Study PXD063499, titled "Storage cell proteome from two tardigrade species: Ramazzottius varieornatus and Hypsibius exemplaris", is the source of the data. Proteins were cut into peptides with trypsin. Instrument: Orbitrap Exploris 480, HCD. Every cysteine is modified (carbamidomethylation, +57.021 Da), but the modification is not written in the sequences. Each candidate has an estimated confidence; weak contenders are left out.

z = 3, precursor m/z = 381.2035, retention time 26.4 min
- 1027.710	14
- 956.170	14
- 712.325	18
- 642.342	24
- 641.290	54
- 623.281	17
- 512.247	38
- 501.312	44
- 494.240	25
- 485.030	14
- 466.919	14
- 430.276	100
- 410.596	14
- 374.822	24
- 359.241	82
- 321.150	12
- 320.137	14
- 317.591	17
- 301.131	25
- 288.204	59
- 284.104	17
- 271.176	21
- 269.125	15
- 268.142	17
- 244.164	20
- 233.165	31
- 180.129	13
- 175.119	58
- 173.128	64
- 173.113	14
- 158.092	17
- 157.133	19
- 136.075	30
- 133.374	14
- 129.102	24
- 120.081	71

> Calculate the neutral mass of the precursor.
The neutral mass is 1140.589 Da, from (m/z − 1.00728) × 3.

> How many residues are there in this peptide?
It contains 10 residues.

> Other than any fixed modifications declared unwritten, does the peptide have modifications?
No modifications to list.

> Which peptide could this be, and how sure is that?
#1 ERPEEAAAIR [near certain, 99%]

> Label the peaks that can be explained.
y1 at 175.119; y2 at 288.204; y3 at 359.241; y4 at 430.276; y5 at 501.312; b4 at 512.247; b5 at 641.290; b5^2+ at 321.150; b6 at 712.325; y1-17 at 158.092; y2-17 at 271.176; b2-18 at 268.142; b2-17 at 269.125; b4-18 at 494.240; b5-18 at 623.281

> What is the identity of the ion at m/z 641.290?
The peak at m/z 641.290 is b5: the first 5 residues (ERPEE), charge 1+.

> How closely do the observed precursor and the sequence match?
The calculated m/z comes out at 381.2035, for an error of -0.1 ppm.

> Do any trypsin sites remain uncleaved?
Zero missed sites.